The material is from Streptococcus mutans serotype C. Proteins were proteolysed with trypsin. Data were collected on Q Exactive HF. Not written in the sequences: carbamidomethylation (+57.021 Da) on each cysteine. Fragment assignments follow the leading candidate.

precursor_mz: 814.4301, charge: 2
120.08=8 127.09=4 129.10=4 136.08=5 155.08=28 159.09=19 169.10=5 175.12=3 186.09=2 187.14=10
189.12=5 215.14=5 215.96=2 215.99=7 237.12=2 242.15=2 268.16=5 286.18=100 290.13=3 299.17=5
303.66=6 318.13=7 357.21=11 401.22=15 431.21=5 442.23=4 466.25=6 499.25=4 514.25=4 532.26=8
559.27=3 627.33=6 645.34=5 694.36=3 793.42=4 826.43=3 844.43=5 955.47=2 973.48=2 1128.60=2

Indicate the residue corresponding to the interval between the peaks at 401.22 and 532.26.
The two peaks differ by 131.04; this matches methionine (M), residue mass 131.04.

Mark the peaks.
127.09: int PG-CO | 155.08: int PG | 159.09: Imm-W | 169.10: int AP | 186.09: int GQ | 187.14: a2 | 189.12: y2 | 215.14: b2 | 242.15: int LQ | 268.16: y3-H2O | 286.18: y3 | 290.13: int WM-CO | 299.17: int LGQ | 318.13: int WM | 357.21: y4 | 401.22: b3 | 431.21: int IWM | 442.23: int LQAE | 514.25: b4-H2O | 532.26: b4 | 627.33: b5-H2O | 645.34: b5 | 826.43: b7-H2O | 844.43: b7 | 955.47: b8-H2O | 973.48: b8

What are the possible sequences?
TIWMLQAELGQAPGL (prob. 99%)

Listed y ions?
y2, y3 and y4.

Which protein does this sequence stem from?
DNA protection during starvation protein (dps, Q9KWH3), residues 161 to 175; the same sequence is also encoded elsewhere (other genes: 1).